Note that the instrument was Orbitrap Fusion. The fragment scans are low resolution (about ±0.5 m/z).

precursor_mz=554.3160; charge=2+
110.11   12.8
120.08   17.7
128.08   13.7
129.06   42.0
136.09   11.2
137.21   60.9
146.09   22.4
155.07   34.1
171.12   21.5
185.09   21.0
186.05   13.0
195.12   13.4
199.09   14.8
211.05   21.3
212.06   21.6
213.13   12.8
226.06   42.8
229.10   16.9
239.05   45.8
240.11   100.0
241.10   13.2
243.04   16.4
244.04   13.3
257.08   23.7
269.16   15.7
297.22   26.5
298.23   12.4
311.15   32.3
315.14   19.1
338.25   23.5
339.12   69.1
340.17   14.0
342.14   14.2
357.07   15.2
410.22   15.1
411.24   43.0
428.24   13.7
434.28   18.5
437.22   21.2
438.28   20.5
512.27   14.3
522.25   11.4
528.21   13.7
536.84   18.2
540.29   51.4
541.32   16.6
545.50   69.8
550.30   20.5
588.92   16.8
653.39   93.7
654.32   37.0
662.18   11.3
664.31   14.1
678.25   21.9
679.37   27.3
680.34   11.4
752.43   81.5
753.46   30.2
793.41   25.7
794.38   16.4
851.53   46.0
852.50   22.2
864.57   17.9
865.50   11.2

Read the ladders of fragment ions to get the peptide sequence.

Neutral precursor mass: 1106.617 Da, from m/z 554.3160 at charge 2+.

The y series goes from the C-terminus, and its starting value is water plus a proton (19.018):
y? 155.07: +136.05 = a gap (residues unknown)
y? 226.06: +70.99 = A
y? 297.22: +71.16 = A
y? 411.24: +114.02 = N
y? 540.29: +129.05 = E
y? 653.39: +113.10 = L/I
y? 752.43: +99.04 = V
y? 851.53: +99.10 = V
MH+ minus the last y ion: 256.09 = perhaps K/Q + K/Q

So far the sequence reads (256.09 Da)VVLENAA(136.05 Da), with masses in place of the unread parts. I and L are not distinguished.

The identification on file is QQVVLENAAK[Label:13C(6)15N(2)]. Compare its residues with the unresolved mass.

QQ accounts for the 256.09 gap (calc. 256.117).
K[Label:13C(6)15N(2)] accounts for the 136.05 gap (calc. 136.109).
Total: 1106.618 Da calculated, 1106.617 Da from the precursor.

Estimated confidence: 99%
Fragment annotation: y1-H2O+ = 137.21, y1+ = 155.07, y2+ = 226.06, a2+ = 229.10, b2-H2O+ = 239.05, b2-NH3+ = 240.11, b2+ = 257.08, y3+ = 297.22, b3-H2O+ = 338.25, b3-NH3+ = 339.12, y4+ = 411.24, b4-H2O+ = 437.22, y5-H2O+ = 522.25, y5+ = 540.29, y5+ isotope = 541.32, precursor-H2O++ = 545.50, b5-H2O+ = 550.30, y6+ = 653.39, y6+ isotope = 654.32, b6-H2O+ = 679.37, y7+ = 752.43, y7+ isotope = 753.46, b7-H2O+ = 793.41, y8+ = 851.53, y8+ isotope = 852.50